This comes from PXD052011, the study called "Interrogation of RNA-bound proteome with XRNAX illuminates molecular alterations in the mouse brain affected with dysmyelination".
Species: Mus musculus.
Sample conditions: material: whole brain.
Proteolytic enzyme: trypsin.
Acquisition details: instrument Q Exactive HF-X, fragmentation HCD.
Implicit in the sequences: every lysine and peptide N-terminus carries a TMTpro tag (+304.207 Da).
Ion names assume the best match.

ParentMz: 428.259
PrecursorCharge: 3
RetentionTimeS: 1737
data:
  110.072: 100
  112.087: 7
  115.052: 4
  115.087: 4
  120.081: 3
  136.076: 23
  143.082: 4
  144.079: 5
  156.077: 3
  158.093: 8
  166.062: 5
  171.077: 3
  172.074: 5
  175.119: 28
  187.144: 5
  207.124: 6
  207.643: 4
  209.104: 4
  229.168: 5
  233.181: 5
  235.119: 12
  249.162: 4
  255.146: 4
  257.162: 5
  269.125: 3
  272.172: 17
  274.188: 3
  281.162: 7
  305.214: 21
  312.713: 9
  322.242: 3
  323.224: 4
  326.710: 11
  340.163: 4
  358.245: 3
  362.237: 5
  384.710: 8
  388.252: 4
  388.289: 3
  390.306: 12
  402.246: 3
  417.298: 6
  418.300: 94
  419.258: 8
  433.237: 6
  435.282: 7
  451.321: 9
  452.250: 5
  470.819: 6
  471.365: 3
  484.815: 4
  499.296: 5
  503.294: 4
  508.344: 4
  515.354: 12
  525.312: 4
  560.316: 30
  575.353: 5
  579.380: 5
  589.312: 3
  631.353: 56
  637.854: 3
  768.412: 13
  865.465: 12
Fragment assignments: y1 at 175.12; y2 at 274.19; y3 at 402.25; y4 at 503.29; y5 at 560.32; y6 at 631.35; y7 at 768.41; y7++ at 384.71; y8 at 865.47; y8++ at 433.24; b1 at 418.30; b2 at 515.35; b3++ at 326.71; y1-NH3 at 158.09; y2-NH3 at 257.16; a1 at 390.31; int. PH-CO at 207.12; int. HA at 209.10; int. PH at 235.12; imm. H at 110.07; imm. R-NH3 at 112.09; cleaved tag at 305.21
Assignment: LPHAGTQVR
Est. probability: 0.99
Chemical formula: C50[13C]7H96N16[15N]2O15; Calculated mass: 1281.7478 Da; Bonds covered: 8 of 8; Neutral mass: 1281.755 Da; Order not fixed by the main ion series: none